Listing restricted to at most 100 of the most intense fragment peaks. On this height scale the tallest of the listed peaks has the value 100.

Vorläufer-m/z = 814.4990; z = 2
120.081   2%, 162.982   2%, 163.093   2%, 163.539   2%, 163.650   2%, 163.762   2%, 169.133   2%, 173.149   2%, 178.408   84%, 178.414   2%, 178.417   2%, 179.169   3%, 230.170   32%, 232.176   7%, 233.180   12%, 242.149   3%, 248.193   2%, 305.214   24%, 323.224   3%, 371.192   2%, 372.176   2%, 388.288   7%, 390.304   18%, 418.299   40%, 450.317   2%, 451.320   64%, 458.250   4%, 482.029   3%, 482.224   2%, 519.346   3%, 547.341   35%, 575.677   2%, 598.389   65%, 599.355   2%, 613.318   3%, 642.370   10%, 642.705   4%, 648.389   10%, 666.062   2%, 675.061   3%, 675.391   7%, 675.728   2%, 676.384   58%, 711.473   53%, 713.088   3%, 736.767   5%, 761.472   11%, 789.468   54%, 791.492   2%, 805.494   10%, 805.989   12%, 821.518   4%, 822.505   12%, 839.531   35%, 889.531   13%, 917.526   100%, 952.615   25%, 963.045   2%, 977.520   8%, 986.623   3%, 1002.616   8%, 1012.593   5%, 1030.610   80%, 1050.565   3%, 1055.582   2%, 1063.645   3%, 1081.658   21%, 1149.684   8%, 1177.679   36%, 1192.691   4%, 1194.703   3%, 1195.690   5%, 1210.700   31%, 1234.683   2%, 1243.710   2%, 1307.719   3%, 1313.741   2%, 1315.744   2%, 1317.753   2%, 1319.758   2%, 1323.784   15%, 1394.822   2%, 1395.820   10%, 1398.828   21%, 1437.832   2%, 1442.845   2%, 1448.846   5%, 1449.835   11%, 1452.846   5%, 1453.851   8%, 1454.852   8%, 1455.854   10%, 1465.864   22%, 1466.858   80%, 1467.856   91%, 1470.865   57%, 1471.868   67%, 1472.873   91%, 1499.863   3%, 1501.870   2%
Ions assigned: 451.320 = y1, 598.389 = y2, 711.473 = y3, 839.531 = y4, 952.615 = y5, 1081.658 = y6, 1210.700 = y7, 418.299 = b1, 547.341 = b2, 676.384 = b3, 789.468 = b4, 917.526 = b5, 1030.610 = b6, 1177.679 = b7, 821.518 = y4-H2O, 822.505 = y4-NH3, 1063.645 = y6-H2O, 1192.691 = y7-H2O, 1012.593 = b6-H2O, 390.304 = a1, 519.346 = a2, 648.389 = a3, 761.472 = a4, 889.531 = a5, 1002.616 = a6, 1149.684 = a7, 805.494 = prec-H2O(2+), 805.989 = prec-NH3(2+), 242.149 = LQ internal, 371.192 = ELQ internal, 372.176 = EEL internal, 120.081 = imm F, 305.214 = cleaved tag
Putative peptide: [TMTpro]-LEELQLFK[TMTpro]
Chance of being right: 90%
Also possible: [TMTpro]-LEELQIFK[TMTpro] [10%]
Modifications: a TMTpro tag on the N-terminus and a TMTpro tag on K8 | Calculated mass: 1626.9842 Da | Precursor error: -0.5 ppm | Intensity explained: 52% | Cleavages seen: 7 of 7 | Measured neutral mass: 1626.983 Da

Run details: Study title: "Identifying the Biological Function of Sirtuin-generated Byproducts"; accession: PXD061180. Species: Homo sapiens. Conditions of this sample: strain: HCT116; material: cell lysate; extract: soluble fraction after 48-58 °C heat gradient; multiplexed treatments: water control, O-acetyl-ADP-ribose, ADP-ribose, nicotinamide, NAD, AMP (1 mM each). Proteolysis: trypsin. Run on Orbitrap Fusion Lumos, fragmented with HCD.